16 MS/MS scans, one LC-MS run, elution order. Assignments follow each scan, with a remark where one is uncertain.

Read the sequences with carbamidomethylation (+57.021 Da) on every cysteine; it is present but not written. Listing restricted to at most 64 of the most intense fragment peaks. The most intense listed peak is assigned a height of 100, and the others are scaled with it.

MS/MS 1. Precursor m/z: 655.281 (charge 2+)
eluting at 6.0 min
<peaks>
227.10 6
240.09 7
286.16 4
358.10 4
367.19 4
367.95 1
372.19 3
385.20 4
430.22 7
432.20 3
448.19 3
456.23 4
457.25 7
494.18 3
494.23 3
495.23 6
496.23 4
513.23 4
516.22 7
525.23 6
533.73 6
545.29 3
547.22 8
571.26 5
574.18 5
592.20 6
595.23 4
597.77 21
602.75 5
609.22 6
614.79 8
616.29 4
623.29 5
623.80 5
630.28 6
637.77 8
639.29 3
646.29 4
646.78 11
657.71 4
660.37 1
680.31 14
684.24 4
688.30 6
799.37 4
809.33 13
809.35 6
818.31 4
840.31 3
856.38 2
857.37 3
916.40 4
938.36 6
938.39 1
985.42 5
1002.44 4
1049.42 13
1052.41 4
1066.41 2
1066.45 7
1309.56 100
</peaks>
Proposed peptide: DKQEEGEEM(+15.99)AK, confident
Mods: oxidation on M9
Organism: Caulobacter vibrioides
Annotated peaks:
- 1309.56: p
- 597.77: y10²⁺
- 680.31: y6
- 1049.42: y9-NH3
- 809.33: y7
- 646.78: p-NH3²⁺
- 1066.45: y9
- 630.28: b5
- 227.10: b2-NH3
- 533.73: y9²⁺
- 623.29: p-CH4SO²⁺
- 646.29: p-H2O²⁺
- 1002.44: y9-CH4SO
- 616.29: y6-CH4SO
- 372.19: b3
- 494.23: y4
- 938.39: y8

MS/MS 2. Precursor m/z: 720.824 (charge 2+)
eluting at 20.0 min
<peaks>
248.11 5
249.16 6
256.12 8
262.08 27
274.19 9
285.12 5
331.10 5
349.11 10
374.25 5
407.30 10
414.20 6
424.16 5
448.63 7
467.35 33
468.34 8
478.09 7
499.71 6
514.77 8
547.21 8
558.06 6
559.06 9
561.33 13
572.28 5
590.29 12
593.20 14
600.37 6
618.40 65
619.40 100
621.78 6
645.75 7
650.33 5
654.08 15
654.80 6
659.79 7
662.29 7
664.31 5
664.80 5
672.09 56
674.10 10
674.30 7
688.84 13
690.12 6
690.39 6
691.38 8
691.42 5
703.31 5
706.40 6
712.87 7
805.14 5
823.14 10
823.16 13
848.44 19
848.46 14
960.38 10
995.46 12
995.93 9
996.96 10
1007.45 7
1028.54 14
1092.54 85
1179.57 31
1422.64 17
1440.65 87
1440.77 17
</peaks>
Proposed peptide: NM(+15.99)SPM(+15.99)SAESTVVR, confident
Mods: oxidation on M2 and oxidation on M5
Organism: Caulobacter vibrioides
Annotated peaks:
- 1092.54: y10
- 1179.57: y11
- 262.08: b2
- 848.44: y8
- 593.20: b5
- 561.33: y5
- 590.29: y11²⁺
- 995.46: y9
- 349.11: b3
- 274.19: y2
- 690.39: y6
- 654.80: y12-H2O²⁺
- 285.12: b3-CH4SO

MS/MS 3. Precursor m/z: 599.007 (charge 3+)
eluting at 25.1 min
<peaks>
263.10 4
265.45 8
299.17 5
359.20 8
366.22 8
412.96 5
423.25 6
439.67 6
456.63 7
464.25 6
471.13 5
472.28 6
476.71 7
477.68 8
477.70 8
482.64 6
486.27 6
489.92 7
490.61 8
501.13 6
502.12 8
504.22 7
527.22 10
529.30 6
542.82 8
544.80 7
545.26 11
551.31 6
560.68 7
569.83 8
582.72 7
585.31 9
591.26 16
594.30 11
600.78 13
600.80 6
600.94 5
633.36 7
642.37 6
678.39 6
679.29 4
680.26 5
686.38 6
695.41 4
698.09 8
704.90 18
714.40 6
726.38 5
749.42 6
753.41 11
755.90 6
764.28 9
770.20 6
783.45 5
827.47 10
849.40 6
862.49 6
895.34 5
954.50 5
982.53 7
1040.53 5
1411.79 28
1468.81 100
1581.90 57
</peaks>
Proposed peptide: AAALGGAQALGAGRGELRR, possible / AAAIGGAQALGAGRGELRR, possible
The sequence fits with Ile and with Leu.
Annotated peaks under the best match:
- 1468.81: y15
- 1581.90: y16
- 1411.79: y14
- 569.83: y11-NH3²⁺
- 366.22: b5-H2O
- 542.82: y10²⁺
- 633.36: y12-H2O²⁺
- 486.27: y9²⁺
- 862.49: y18²⁺
- 642.37: y12²⁺
- 726.38: y15-NH3²⁺

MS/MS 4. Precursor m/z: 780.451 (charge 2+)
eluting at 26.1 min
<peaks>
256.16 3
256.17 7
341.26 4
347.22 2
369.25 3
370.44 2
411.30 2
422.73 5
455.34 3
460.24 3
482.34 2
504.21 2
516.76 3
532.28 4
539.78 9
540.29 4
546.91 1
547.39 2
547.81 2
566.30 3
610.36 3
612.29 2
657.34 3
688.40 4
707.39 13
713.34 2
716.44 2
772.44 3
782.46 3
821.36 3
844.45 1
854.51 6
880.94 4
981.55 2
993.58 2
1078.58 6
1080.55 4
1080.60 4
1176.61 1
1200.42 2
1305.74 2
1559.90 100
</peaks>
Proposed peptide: IAALLPHHPQIGHR, probable
Mods: none
Organism: Caulobacter vibrioides
Annotated peaks:
- 1559.90: p
- 707.39: y6
- 539.78: y9²⁺
- 256.17: b3
- 1078.58: y9
- 422.73: y7²⁺
- 688.40: y12²⁺
- 369.25: b4
- 482.34: b5
- 716.44: b7
- 844.45: y7

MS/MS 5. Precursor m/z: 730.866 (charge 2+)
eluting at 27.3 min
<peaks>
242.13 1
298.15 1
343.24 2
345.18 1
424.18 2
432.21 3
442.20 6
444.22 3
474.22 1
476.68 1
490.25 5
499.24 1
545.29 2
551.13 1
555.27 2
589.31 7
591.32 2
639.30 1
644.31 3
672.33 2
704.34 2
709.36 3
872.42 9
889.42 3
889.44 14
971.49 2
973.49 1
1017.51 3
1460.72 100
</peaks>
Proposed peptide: TRADAELDVPMSR, probable
Mods: none
Organism: Caulobacter vibrioides
Annotated peaks:
- 1460.72: p
- 872.42: b8
- 589.31: y5
- 490.25: y4
- 444.22: b4
- 644.31: b6
- 1017.51: y9
- 704.34: y6
- 971.49: b9

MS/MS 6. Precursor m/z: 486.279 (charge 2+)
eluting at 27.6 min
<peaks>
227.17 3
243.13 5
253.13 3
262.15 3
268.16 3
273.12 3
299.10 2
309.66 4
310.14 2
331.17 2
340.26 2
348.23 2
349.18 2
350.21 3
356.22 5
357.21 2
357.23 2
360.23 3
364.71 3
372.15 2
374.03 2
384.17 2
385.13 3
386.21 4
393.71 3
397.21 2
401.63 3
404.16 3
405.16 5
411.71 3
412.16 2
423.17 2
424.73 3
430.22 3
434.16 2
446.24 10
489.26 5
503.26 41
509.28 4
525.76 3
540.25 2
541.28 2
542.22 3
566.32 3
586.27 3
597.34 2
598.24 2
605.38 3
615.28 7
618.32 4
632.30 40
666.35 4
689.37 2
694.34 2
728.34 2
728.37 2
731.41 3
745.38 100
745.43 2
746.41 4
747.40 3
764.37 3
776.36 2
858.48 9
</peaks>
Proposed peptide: LILEGPSSR, confident
Mods: none
Organism: Caulobacter vibrioides
Annotated peaks:
- 745.38: y7
- 503.26: y5
- 632.30: y6
- 446.24: y4
- 858.48: y8
- 615.28: y6-NH3
- 243.13: internal LE
- 356.22: internal ILE
- 262.15: y2
- 397.21: internal LEGP
- 331.17: y3-H2O
- 340.26: b3
- 728.37: y7-NH3

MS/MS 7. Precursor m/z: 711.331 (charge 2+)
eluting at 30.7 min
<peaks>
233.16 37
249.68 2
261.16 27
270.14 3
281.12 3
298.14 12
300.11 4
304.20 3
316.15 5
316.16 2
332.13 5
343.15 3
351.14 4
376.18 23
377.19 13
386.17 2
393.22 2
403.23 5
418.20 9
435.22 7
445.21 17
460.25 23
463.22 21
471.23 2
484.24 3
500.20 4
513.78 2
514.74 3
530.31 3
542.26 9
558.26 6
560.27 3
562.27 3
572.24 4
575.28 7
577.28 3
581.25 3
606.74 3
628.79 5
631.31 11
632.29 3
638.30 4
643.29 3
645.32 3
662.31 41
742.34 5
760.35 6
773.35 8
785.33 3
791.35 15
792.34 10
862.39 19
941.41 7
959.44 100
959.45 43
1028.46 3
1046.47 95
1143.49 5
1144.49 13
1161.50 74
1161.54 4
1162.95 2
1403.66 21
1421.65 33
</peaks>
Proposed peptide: FLDSPAESDGLDR, confident
Mods: none
Organism: Caulobacter vibrioides
Annotated peaks:
- 959.44: y9
- 1046.47: y10
- 1161.50: y11
- 662.31: y6
- 233.16: a2
- 1421.65: p
- 261.16: b2
- 460.25: y4
- 376.18: b3
- 463.22: b4
- 862.39: y8
- 445.21: b4-H2O
- 791.35: y7
- 298.14: internal PAE
- 631.31: b6
- 542.26: b5-H2O
- 773.35: y7-H2O
- 435.22: a4
- 575.28: y5
- 760.35: b7
- 558.26: y5-NH3
- 628.79: y12-H2O²⁺
- 316.15: internal LDS
- 1143.49: y11-H2O
- 742.34: b7-H2O
- 403.23: y3
- 500.20: internal PAESD
- 572.24: y11-H2O²⁺
- 560.27: b5
- 581.25: y11²⁺
- 514.74: y10-H2O²⁺
- 1028.46: y10-H2O

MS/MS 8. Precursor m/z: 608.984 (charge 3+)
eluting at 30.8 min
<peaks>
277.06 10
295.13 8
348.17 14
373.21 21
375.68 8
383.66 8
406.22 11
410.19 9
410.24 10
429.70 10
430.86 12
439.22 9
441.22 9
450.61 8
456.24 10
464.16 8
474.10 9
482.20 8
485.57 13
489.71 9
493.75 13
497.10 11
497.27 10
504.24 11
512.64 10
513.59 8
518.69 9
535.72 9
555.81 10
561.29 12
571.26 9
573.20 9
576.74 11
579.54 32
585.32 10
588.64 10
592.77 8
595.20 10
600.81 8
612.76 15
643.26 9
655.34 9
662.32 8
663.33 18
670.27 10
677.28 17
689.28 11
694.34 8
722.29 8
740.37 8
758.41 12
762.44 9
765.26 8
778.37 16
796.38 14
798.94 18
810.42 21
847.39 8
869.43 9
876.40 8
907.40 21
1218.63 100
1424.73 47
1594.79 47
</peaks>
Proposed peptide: TEGIVTDVVTHPDGSVAK, possible
Annotated peaks:
- 1424.73: y14
- 810.42: y8
- 663.33: y13²⁺
- 456.24: y9²⁺
- 655.34: y7-H2O

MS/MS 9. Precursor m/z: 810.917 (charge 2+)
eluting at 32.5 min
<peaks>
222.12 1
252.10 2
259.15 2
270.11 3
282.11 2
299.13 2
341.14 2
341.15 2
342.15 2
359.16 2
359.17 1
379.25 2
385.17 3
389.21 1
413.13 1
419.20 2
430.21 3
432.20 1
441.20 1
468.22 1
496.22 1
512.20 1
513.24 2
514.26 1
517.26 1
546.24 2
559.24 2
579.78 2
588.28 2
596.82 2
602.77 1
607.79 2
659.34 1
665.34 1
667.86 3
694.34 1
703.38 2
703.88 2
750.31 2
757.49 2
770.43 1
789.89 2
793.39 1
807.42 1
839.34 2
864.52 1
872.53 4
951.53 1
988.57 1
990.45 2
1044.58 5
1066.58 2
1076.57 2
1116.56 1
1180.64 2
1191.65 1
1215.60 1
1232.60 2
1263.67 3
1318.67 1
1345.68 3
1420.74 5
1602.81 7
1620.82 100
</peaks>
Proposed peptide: EASAAFGDDRVLLEK, probable
Mods: none
Organism: Caulobacter vibrioides
Annotated peaks:
- 1620.82: p
- 1420.74: y13
- 1044.58: y9
- 872.53: y7
- 1345.68: b13
- 270.11: b3-H2O
- 1232.60: b12
- 341.15: b4-H2O
- 607.79: b12-H2O²⁺
- 757.49: y6
- 559.24: b6-H2O
- 359.16: b4
- 1191.65: y10

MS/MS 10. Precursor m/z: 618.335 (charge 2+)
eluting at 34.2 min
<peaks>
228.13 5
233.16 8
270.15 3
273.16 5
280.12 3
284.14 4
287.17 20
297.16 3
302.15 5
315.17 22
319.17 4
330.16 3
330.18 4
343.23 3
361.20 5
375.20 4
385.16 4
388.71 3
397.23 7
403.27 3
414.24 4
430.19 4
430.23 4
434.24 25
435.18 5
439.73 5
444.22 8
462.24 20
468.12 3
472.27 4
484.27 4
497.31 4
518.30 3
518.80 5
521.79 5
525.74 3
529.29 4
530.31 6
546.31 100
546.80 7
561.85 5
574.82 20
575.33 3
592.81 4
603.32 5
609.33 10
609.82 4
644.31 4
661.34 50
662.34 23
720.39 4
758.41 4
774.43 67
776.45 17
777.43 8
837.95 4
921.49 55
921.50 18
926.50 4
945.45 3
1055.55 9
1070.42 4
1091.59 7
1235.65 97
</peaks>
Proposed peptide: SGGLFIDGKWR, probable
Mods: none
Organism: Caulobacter vibrioides
Annotated peaks:
- 546.31: y4
- 1235.65: p
- 774.43: y6
- 921.49: y7
- 661.34: y5
- 315.17: b4
- 287.17: a4
- 462.24: b5
- 574.82: y10²⁺
- 609.33: p-H2O²⁺
- 444.22: b5-H2O
- 1091.59: y9
- 361.20: y2
- 644.31: y5-NH3
- 529.29: y4-NH3
- 609.82: p-NH3²⁺
- 472.27: y3-NH3
- 414.24: internal IDGK
- 297.16: b4-H2O

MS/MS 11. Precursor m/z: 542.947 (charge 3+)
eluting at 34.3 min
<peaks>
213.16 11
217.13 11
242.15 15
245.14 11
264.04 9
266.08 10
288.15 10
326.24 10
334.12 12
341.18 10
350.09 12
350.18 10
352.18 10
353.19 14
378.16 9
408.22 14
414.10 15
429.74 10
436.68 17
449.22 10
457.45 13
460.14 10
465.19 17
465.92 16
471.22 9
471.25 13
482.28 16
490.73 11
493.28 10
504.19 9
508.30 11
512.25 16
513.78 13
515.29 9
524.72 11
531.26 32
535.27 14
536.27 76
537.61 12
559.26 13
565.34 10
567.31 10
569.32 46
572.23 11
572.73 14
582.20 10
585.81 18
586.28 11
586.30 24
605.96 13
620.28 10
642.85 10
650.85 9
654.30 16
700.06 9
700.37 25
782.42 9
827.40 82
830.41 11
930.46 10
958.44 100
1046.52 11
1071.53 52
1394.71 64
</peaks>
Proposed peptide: NTQLVLMEESHLGR, probable
Mods: none
Organism: Caulobacter vibrioides
Annotated peaks:
- 958.44: y8
- 827.40: y7
- 536.27: y9²⁺
- 1394.71: y12-NH3
- 1071.53: y9
- 569.32: y5
- 585.81: y10²⁺
- 482.28: y4
- 213.16: internal LV
- 782.42: b7-H2O

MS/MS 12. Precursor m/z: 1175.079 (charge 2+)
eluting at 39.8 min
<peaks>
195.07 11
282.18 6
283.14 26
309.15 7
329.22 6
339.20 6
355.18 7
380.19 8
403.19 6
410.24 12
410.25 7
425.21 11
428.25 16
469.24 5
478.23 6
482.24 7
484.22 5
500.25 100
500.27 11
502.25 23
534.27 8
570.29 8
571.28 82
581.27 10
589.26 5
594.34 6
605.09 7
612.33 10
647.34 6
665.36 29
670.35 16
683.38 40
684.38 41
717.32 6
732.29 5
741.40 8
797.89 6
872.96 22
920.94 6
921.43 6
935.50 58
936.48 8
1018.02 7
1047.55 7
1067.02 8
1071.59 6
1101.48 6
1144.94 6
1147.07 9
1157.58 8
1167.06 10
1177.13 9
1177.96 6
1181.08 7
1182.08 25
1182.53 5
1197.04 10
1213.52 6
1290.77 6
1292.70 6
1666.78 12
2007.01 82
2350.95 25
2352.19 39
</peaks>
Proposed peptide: AAATLPSAPPMM(+15.99)QMPPAVAPNAAQ, unlikely / AAATLPSAPPMMQM(+15.99)PPAVAPNAAQ, unlikely / AAATLPSAPPM(+15.99)MQMPPAVAPNAAQ, unlikely
Localization is not certain.
Organism: Caulobacter vibrioides
Annotated peaks under the best match:
- 500.25: y5
- 571.28: y6
- 935.50: y10
- 683.38: b8
- 665.36: b8-H2O
- 283.14: internal APN
- 428.25: b5
- 670.35: y7
- 410.24: b5-H2O
- 1666.78: y16
- 612.33: b7
- 581.27: internal PSAPPM
- 741.40: y8
- 403.19: y4
- 339.20: internal PAVA

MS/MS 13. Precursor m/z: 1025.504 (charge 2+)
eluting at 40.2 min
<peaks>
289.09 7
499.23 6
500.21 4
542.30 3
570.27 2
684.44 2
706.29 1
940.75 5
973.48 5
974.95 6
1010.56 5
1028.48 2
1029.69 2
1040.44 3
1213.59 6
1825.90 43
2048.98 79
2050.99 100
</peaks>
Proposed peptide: SHPCQIMADILTIEEHR, possible
Annotated peaks:
- 1825.90: y15
- 499.23: internal PCQI
- 1010.56: y8
- 973.48: y16-NH3²⁺
- 1040.44: b9
- 570.27: y4
- 706.29: b6-NH3

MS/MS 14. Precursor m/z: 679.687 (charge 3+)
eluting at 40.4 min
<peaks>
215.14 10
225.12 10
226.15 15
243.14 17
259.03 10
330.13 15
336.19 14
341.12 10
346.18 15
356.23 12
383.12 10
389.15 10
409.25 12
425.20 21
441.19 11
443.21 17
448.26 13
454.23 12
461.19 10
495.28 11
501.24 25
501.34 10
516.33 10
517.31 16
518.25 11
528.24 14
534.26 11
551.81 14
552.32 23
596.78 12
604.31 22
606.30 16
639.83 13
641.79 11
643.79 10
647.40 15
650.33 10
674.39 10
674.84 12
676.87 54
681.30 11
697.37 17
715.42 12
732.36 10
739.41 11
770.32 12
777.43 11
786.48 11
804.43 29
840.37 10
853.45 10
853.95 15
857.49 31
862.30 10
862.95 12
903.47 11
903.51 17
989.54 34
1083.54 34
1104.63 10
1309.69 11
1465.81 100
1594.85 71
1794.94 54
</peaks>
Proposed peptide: EIAEEISYLSGLKPMTGAK, probable
Mods: none
Organism: Caulobacter vibrioides
Annotated peaks:
- 1465.81: y14
- 1594.85: y15
- 676.87: y13²⁺
- 1794.94: y17
- 989.54: y10
- 604.31: y6
- 425.20: b4-H2O
- 243.14: b2
- 443.21: b4
- 853.95: y16-NH3²⁺
- 330.13: internal AEE
- 551.81: y11²⁺
- 495.28: y10²⁺
- 215.14: a2
- 853.45: y16-H2O²⁺
- 225.12: b2-H2O

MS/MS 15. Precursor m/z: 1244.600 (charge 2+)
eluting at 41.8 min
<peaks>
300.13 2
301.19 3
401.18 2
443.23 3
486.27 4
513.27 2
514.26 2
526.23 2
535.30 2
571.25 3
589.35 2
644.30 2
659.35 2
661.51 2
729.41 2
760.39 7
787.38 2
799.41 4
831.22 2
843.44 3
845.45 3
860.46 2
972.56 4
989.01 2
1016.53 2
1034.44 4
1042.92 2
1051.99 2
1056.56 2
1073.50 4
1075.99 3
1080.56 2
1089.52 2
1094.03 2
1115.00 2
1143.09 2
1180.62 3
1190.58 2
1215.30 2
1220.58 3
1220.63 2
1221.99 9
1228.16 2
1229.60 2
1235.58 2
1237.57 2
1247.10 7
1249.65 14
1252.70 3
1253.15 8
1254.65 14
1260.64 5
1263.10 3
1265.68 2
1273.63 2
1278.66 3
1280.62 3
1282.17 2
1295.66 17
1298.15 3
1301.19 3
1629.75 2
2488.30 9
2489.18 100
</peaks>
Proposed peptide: TLNNAFVVIDEAQNCTYM(+15.99)QLK, probable
Mods: oxidation on M18
Organism: Caulobacter vibrioides
Annotated peaks:
- 760.39: b7
- 486.27: a5
- 799.41: y6
- 1073.50: y8
- 972.56: b9
- 301.19: a3
- 443.23: b4
- 644.30: b6-NH3
- 1235.58: p-H2O²⁺
- 514.26: b5
- 535.30: y4
- 1629.75: y13

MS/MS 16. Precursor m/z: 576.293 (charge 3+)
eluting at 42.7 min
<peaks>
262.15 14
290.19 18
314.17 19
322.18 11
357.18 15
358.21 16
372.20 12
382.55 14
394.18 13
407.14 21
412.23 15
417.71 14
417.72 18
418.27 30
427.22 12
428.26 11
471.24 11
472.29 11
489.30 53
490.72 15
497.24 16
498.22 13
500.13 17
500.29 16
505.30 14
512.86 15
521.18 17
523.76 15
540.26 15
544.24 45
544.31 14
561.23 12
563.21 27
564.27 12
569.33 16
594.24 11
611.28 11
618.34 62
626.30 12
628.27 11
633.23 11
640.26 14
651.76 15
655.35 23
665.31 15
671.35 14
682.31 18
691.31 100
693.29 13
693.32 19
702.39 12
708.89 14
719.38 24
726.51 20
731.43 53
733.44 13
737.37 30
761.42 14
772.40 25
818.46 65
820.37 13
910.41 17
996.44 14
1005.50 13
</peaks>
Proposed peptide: KADNDFFASLEASIAK, probable
Mods: none
Organism: Caulobacter vibrioides
Annotated peaks:
- 691.31: b6
- 818.46: y8
- 618.34: y6
- 731.43: y7
- 489.30: y5
- 544.24: b5
- 418.27: y4
- 996.44: b9
- 820.37: b7-H2O
- 611.28: b11-NH3²⁺

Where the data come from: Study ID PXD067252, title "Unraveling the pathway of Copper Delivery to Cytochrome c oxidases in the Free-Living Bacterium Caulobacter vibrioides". The sample was sourced from Caulobacter vibrioides NA1000. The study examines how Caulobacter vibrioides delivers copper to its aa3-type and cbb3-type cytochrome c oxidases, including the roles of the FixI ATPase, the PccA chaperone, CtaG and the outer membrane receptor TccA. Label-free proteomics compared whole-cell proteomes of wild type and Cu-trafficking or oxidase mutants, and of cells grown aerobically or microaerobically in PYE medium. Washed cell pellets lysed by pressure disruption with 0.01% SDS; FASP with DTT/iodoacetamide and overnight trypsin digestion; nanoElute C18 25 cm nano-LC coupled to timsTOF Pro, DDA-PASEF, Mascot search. Sample conditions: strain: NA1000; material: whole cells. The protease here was trypsin. Spectra from timsTOF Pro.